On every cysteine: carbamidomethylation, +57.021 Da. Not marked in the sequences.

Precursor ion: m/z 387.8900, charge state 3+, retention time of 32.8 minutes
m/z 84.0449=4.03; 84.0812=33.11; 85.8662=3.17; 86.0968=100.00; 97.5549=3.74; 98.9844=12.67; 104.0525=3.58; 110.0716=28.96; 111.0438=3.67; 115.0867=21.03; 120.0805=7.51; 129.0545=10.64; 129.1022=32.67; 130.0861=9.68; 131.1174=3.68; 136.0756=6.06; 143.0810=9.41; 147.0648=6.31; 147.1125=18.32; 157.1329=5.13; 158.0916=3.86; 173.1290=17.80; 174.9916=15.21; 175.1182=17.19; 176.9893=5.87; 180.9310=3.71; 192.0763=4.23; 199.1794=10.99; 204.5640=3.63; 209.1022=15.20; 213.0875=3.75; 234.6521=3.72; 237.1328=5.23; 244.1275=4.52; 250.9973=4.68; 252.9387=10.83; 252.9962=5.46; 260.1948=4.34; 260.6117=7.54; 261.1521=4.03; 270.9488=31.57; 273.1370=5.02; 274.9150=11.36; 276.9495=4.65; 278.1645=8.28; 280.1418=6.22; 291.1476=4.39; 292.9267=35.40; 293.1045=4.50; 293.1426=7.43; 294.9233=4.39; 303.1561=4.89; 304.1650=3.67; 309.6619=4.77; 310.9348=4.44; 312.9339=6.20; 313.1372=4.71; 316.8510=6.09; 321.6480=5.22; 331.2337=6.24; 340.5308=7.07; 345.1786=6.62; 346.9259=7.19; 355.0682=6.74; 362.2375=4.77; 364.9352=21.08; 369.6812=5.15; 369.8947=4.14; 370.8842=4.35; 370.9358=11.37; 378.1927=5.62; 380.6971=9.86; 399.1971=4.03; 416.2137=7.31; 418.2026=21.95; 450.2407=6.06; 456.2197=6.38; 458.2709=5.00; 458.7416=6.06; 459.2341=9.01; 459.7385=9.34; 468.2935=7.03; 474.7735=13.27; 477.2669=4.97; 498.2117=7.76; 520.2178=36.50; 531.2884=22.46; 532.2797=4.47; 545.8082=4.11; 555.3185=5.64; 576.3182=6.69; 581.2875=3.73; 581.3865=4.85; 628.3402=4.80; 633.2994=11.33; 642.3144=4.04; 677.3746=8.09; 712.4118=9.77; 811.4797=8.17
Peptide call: AAAHVMLHALK (almost certain)
Mods: none | Chemical formula: C52H88N16O12S | Monoisotopic mass: 1160.6488 Da | Mass error: -0.6 ppm | Bond coverage: 10 of 10 | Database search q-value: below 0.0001 | Source protein: Formimidoylglutamase (BATR1942_17730, A0ABM5M2T2) | Taxon: Bacillus atrophaeus | Measured neutral mass: 1160.648 Da | Stretches of unproven order: none
Peaks accounted for:
  86.0968 immonium L/I
  84.0812 immonium K-17
  129.1022 y1-18
  110.0716 immonium H
  115.0867 a2
  147.1125 y1
  474.7735 y8(2+)
  712.4118 y6
  130.0861 y1-17
  143.0810 b2
  811.4797 y7
  416.2137 b8(2+)
  340.5308 y9(3+)
  468.2935 y4
  331.2337 y3
  280.1418 int AAH
  316.8510 y8(3+)
  450.2407 b5
  581.3865 y5
  291.1476 b6(2+)
  260.1948 y2
  545.8082 y10(2+)
  581.2875 b6
  234.6521 y4(2+)
  104.0525 immonium M
Probable second peptide in the scan: TRM(+15.99)DLLNER (3+, m/z 388.53): y1 175.1182, y3 418.2026, b4 520.2178, y4 531.2884, b5 633.2994

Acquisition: Material from Bacillus atrophaeus ATCC 9372 was analysed. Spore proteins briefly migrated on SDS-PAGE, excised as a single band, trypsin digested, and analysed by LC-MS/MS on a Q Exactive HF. Experimental condition: strain: ATCC 9372; material: spores; extract: SDS-PAGE single band, trypsin digest. The proteins had been digested by trypsin. Source instrument: Q Exactive HF.